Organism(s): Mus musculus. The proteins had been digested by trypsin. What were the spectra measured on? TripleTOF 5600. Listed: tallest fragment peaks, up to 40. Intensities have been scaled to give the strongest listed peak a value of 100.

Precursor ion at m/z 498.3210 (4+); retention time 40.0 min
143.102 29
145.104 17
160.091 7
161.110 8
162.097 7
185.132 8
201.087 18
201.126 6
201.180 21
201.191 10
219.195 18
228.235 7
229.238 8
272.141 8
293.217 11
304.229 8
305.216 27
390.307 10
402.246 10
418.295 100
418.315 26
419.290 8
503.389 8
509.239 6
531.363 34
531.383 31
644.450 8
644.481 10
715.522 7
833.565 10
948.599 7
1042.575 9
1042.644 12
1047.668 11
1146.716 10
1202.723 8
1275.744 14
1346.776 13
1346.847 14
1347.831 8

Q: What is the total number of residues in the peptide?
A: Peptide length = 12 residues.

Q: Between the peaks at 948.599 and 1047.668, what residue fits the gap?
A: A gap of 99.069 fits valine (V), residue mass 99.068.

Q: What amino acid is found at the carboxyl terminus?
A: Arginine (R).

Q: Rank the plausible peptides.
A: (+304.21)-IIIAEVVNK(+304.21)INR
Estimated confidence: very strong
Lower-ranked matches: none

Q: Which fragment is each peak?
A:
m/z 390.307: a1
m/z 402.246: y3
m/z 418.295: b1
m/z 503.389: a2
m/z 531.383: b2
m/z 948.599: y5
m/z 1047.668: y6
m/z 1146.716: y7
m/z 1275.744: y8

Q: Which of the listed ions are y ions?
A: y3, y5, y6, y7 and y8.

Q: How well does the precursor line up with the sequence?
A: Calc. m/z 498.3213, error -0.6 ppm.

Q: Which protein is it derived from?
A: Unconventional myosin-Ib (Myo1b, P46735), residues 958 to 969.